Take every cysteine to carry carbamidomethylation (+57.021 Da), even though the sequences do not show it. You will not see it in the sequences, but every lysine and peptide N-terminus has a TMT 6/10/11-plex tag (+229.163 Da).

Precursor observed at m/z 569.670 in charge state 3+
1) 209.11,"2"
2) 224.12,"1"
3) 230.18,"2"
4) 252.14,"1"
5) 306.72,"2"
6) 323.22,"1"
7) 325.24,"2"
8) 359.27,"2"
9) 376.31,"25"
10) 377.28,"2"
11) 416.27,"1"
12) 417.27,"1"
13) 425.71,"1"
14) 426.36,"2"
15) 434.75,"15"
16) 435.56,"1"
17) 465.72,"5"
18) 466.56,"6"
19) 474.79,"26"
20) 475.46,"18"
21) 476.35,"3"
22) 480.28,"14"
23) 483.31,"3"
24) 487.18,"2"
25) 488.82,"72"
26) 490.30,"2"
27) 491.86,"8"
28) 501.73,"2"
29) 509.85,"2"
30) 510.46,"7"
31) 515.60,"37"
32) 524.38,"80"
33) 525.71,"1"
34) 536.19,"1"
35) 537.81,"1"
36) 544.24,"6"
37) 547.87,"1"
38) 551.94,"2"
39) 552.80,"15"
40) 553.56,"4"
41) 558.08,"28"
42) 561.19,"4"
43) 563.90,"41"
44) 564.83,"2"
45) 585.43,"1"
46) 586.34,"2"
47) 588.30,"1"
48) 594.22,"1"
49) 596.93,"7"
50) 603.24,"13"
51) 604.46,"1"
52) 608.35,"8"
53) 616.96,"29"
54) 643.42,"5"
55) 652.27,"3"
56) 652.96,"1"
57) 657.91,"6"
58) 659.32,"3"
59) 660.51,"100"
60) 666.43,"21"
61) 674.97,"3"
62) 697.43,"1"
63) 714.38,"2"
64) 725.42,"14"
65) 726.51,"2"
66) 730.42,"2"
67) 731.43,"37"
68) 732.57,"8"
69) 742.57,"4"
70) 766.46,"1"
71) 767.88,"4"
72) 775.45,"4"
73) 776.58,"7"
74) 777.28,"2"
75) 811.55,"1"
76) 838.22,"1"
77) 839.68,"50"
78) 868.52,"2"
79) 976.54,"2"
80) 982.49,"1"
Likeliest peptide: EGVPINHAGQVK (99%)
Monoisotopic mass: 1705.9881 Da
Cleavages seen: 9 of 11
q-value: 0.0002
From protein: 2'-phosphotransferase (PAPYR_717, A0ABQ8V0V5)
Location: 33-44
Organism: Paratrimastix pyriformis
Neutral mass: 1705.988 Da
Order taken from the database: G2-V3, P4-I5
Marked peaks: 376.31 (y1+); 475.46 (y2+); 603.24 (y3+); 660.51 (y4+); 731.43 (y5+); 868.52 (y6+); 434.75 (y6++); 491.86 (y7++); 596.93 (y9++); 674.97 (y11++); 725.42 (b5+); 839.68 (b6+); 488.82 (b7++); 524.38 (b8++); 552.80 (b9++); 616.96 (b10++); 666.43 (b11++); 643.42 (y4-NH3+); 515.60 (b3+ or b8-H2O++); 563.90 (p-H2O+++); 377.28 (y1+ isotope); 476.35 (y2+ isotope); 726.51 (b5+ isotope); 732.57 (y5+ isotope)

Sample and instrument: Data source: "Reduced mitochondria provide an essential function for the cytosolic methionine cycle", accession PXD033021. Biological source: Paratrimastix pyriformis. Sample details: material: cells; tmt channels: differential centrifugation subcellular fractions (LOPIT). Protease used: trypsin. MS2 spectra: CID, acquired on Orbitrap Fusion. Fragments were measured at unit resolution, so match them within 0.5 m/z.